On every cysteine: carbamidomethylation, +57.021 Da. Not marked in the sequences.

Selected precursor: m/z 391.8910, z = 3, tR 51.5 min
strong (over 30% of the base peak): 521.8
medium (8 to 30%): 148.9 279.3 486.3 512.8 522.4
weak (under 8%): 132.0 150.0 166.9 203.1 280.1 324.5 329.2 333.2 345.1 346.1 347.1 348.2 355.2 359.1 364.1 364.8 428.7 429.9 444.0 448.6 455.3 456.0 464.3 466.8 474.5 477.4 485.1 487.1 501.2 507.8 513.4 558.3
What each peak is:
mz,ion
132.0,y1
203.1,y2
486.3,b9(2+)
521.8,b10(2+)
477.4,b9-H2O(2+)
512.8,b10-H2O(2+)
Top hit: DRQTGKTAIAL (very strong, 99%)
Elemental formula: C49H88N16O17; Mass error: -0.1 ppm; Matched intensity: 59%; Backbone bonds with an ion: 2 of 10; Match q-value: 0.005; Protein: ATP synthase subunit alpha, mitochondrial (atp1, P24487); Taxon: Schizosaccharomyces pombe; Observed mass: 1172.651 Da

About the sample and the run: Taxonomy: Schizosaccharomyces pombe OY26. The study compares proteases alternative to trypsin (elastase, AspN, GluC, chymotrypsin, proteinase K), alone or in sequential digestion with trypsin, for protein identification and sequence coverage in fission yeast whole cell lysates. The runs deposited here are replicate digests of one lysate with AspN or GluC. Recorded for this sample: strain: oy26; material: whole cell lysate; extract: in-gel digest with AspN. The proteins underwent Asp-N digestion. Which instrument and fragmentation? LTQ Orbitrap Elite and CID. Low-resolution MS/MS; allow 0.5 m/z on fragment masses.